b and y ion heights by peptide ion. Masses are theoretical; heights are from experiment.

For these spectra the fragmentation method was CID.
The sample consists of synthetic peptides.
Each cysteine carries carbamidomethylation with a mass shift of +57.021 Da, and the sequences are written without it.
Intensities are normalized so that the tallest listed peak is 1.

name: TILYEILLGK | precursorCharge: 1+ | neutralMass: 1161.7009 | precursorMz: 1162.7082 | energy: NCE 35
Peak	mz	int	label
1	328.223	0.06	b3+
2	430.302	0.41	y4+
3	491.286	0.19	b4+
4	543.386	0.41	y5+
5	620.329	0.50	b5+
6	672.429	0.25	y6+
7	733.413	1.00	b6+
8	835.492	0.22	y7+
9	846.497	0.75	b7+
10	948.576	0.38	y8+
11	959.581	0.22	b8+
12	1016.603	0.16	b9+

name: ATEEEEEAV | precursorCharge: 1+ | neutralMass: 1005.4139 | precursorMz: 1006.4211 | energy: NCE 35
Peak	mz	int	label
1	431.177	0.02	b4+
2	560.220	0.05	b5+
3	576.251	0.01	y5+
4	689.262	0.10	b6+
5	705.294	0.02	y6+
6	818.305	0.35	b7+
7	889.342	1.00	b8+

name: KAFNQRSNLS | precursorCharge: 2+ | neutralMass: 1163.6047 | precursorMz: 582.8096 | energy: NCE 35
Peak	mz	int	label
1	200.139	0.03	b2+
2	219.134	0.03	y2+
3	347.208	0.10	b3+
4	416.725	0.03	b7++
5	461.251	0.07	b4+
6	473.746	0.31	b8++
7	518.762	0.10	y9++
8	530.288	1.00	b9++
9	576.310	0.07	y5+
10	704.369	0.14	y6+
11	745.410	0.10	b6+
12	818.411	0.21	y7+
13	832.442	0.03	b7+
14	965.480	0.38	y8+
15	1036.517	0.48	y9+

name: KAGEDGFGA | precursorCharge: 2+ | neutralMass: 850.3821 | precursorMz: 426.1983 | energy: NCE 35
Peak	mz	int	label
1	147.076	0.31	y2+
2	200.139	0.03	b2+
3	257.161	0.03	b3+
4	294.145	0.06	y3+
5	351.166	0.06	y4+
6	353.164	0.03	b7++
7	381.674	0.35	b8++
8	386.203	0.17	b4+
9	466.193	0.15	y5+
10	501.230	0.08	b5+
11	558.252	0.07	b6+
12	595.236	0.02	y6+
13	652.257	0.05	y7+
14	705.320	1.00	b7+
15	723.294	0.05	y8+
16	762.342	0.37	b8+

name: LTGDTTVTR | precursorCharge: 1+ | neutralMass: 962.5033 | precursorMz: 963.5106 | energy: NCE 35
Peak	mz	int	label
1	375.235	0.02	y3+
2	387.187	0.01	b4+
3	476.283	0.03	y4+
4	577.330	1.00	y5+
5	688.351	0.02	b7+
6	692.357	0.03	y6+
7	749.379	0.03	y7+
8	850.427	0.02	y8+

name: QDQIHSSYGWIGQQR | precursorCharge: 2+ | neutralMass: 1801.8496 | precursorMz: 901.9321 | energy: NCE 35
Peak	mz	int	label
1	372.151	0.09	b3+
2	431.236	0.04	y3+
3	485.235	0.09	b4+
4	488.258	0.65	y4+
5	601.342	0.43	y5+
6	622.294	0.13	b5+
7	659.818	0.48	y11++
8	709.326	0.09	b6+
9	716.360	0.09	y12++
10	780.389	0.65	y13++
11	787.421	0.17	y6+
12	796.358	0.13	b7+
13	837.903	0.17	y14++
14	844.442	0.65	y7+
15	959.422	0.13	b8+
16	1007.506	0.35	y8+
17	1016.443	0.04	b9+
18	1094.538	0.57	y9+
19	1181.570	1.00	y10+
20	1202.522	0.13	b10+
21	1315.607	0.22	b11+
22	1318.629	0.70	y11+
23	1431.713	0.09	y12+
24	1628.745	0.04	b14+

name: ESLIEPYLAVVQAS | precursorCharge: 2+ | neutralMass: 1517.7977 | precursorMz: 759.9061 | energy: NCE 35
Peak	mz	int	label
1	305.146	0.09	y3+
2	330.166	0.05	b3+
3	404.214	0.21	y4+
4	443.250	0.13	b4+
5	503.282	0.24	y5+
6	572.293	0.60	b5+
7	574.320	0.39	y6+
8	669.345	0.06	b6+
9	687.404	0.23	y7+
10	832.409	0.06	b7+
11	850.467	0.05	y8+
12	945.493	0.58	b8+
13	947.520	1.00	y9+
14	1016.530	0.37	b9+
15	1076.562	0.36	y10+
16	1115.598	0.57	b10+
17	1189.646	0.04	y11+
18	1214.667	0.14	b11+
19	1342.725	0.07	b12+

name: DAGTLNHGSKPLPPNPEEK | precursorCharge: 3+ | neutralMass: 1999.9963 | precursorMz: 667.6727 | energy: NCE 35
Peak	mz	int	label
1	244.093	0.01	b3+
2	276.155	0.08	y2+
3	345.140	0.04	b4+
4	405.703	0.57	y7++
5	458.225	0.02	b5+
6	491.241	0.03	b10++
7	502.251	0.06	y4+
8	510.772	0.10	y9++
9	539.767	0.04	b11++
10	572.267	0.01	b6+
11	574.819	0.05	y10++
12	596.309	0.30	b12++
13	616.294	0.03	y5+
14	618.335	0.03	y11++
15	644.836	0.07	b13++
16	646.846	0.10	y12++
17	709.326	0.05	b7+
18	713.346	0.18	y6+
19	715.375	0.12	y13++
20	750.384	0.07	b15++
21	766.348	0.03	b8+
22	772.397	0.24	y14++
23	810.399	1.00	y7+
24	828.939	0.34	y15++
25	853.380	0.15	b9+
26	863.431	0.43	b17++
27	879.463	0.10	y16++
28	907.973	0.48	y17++
29	923.483	0.04	y8+
30	927.953	0.14	b18++
31	981.475	0.26	b10+
32	1020.536	0.23	y9+
33	1191.612	0.16	b12+

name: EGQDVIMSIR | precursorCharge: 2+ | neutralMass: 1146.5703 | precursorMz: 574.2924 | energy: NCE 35
Peak	mz	int	label
1	175.119	0.02	y1+
2	288.203	0.06	y2+
3	315.130	0.03	b3+
4	375.235	0.36	y3+
5	430.157	0.02	b4+
6	481.260	0.08	y8++
7	506.276	0.57	y4+
8	509.771	0.01	y9++
9	529.225	0.13	b5+
10	619.360	1.00	y5+
11	642.309	0.08	b6+
12	718.428	0.09	y6+
13	773.350	0.06	b7+
14	833.455	0.12	y7+
15	860.382	0.02	b8+
16	961.514	0.01	y8+
17	973.466	0.01	b9+

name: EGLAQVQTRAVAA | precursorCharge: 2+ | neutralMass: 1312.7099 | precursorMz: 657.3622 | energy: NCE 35
Peak	mz	int	label
1	300.155	0.01	b3+
2	371.193	0.02	b4+
3	487.299	0.04	y5+
4	492.267	0.06	b9++
5	499.251	0.04	b5+
6	507.788	0.01	y10++
7	527.786	0.65	b10++
8	577.320	1.00	b11++
9	588.346	0.06	y6+
10	592.841	0.03	y12++
11	598.320	0.08	b6+
12	612.838	0.61	b12++
13	716.405	0.07	y7+
14	726.378	0.03	b7+
15	815.473	0.07	y8+
16	827.426	0.02	b8+
17	943.532	0.05	y9+
18	983.527	0.03	b9+
19	1014.569	0.02	y10+
20	1054.564	0.06	b10+
21	1153.632	0.04	b11+

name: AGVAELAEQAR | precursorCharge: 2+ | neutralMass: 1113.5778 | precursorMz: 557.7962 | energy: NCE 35
Peak	mz	int	label
1	175.119	0.06	y1+
2	228.134	0.15	b3+
3	246.156	0.18	y2+
4	299.171	0.27	b4+
5	344.193	0.09	y6++
6	374.215	0.29	y3+
7	408.714	0.03	y7++
8	428.214	0.24	b5+
9	444.233	0.16	y8++
10	493.767	0.14	y9++
11	503.257	0.72	y4+
12	522.278	0.14	y10++
13	541.298	0.65	b6+
14	574.294	1.00	y5+
15	612.335	0.39	b7+
16	687.378	0.68	y6+
17	741.378	0.20	b8+
18	816.421	0.52	y7+
19	869.436	0.22	b9+
20	887.458	0.46	y8+
21	940.473	0.18	b10+